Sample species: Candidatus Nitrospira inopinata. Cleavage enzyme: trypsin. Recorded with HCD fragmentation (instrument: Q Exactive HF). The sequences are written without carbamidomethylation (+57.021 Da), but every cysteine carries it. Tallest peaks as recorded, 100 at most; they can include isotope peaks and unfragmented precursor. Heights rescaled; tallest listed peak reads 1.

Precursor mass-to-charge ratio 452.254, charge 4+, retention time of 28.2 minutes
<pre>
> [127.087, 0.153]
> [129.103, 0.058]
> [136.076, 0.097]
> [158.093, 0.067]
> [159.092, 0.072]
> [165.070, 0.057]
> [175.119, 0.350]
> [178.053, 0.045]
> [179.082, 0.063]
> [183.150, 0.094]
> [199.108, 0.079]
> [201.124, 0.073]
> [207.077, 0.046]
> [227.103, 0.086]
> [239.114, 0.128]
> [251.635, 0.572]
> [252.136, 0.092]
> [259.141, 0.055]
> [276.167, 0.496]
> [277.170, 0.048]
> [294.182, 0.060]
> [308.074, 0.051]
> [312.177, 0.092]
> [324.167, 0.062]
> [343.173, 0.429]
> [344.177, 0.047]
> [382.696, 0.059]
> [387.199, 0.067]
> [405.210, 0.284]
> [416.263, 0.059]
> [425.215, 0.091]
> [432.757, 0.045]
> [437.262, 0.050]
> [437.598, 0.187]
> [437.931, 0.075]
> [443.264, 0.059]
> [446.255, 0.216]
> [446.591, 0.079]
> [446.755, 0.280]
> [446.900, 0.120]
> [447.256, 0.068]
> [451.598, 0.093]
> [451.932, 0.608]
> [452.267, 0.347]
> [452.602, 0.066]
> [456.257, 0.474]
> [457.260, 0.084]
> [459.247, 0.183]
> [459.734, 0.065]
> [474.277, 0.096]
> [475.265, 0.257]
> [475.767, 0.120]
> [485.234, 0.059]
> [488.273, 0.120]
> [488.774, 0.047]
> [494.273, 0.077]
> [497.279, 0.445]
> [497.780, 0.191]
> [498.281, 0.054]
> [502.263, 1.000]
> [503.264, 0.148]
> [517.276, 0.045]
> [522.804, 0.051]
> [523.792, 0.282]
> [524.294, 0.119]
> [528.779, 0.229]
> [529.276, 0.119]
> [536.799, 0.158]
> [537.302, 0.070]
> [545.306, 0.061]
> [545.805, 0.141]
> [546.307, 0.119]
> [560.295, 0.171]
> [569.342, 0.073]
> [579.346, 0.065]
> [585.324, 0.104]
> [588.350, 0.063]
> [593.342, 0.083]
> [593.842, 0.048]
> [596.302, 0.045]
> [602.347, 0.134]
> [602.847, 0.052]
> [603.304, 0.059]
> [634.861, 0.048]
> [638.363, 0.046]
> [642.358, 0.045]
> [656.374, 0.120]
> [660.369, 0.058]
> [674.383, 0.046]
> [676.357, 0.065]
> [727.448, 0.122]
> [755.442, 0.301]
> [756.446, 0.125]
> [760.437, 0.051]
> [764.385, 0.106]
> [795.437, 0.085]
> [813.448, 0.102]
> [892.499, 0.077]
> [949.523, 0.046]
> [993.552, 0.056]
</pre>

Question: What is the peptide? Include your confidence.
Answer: RADIISVHTPLTPETR (99%)

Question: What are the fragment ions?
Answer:
  158.093 y1-17
  175.119 y1
  199.108 TP internal
  201.124 IS internal
  227.103 PE internal
  239.114 HT internal
  251.635 y4^2+
  252.136 y4^2+ M+1
  259.141 y2-17
  276.167 y2
  277.170 y2 M+1
  324.167 SVH internal
  343.173 b3
  344.177 b3 M+1
  387.199 y3-18
  405.210 y3
  425.215 SVHT internal
  446.755 b8^2+
  447.256 b8^2+ M+1
  456.257 b4
  457.260 b4 M+1
  485.234 y4-17
  488.273 b9-18^2+
  488.774 b9-18^2+ M+1
  497.279 b9^2+
  497.780 b9^2+ M+1
  498.281 b9^2+ M+2
  502.263 y4
  503.264 y4 M+1
  517.276 y9-18^2+
  536.799 b10-18^2+
  537.302 b10-18^2+ M+1
  545.805 b10^2+
  546.307 b10^2+ M+1
  569.342 b5
  593.342 b11-18^2+
  593.842 b11-18^2+ M+1
  602.347 b11^2+
  602.847 b11^2+ M+1
  638.363 b6-18
  656.374 b6
  727.448 a7
  755.442 b7
  756.446 b7 M+1
  795.437 y7-18
  813.448 y7
  892.499 b8
  993.552 b9

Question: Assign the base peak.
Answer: The m/z 502.263 peak is y4, meaning the last 4 residues (PETR), charge 1+.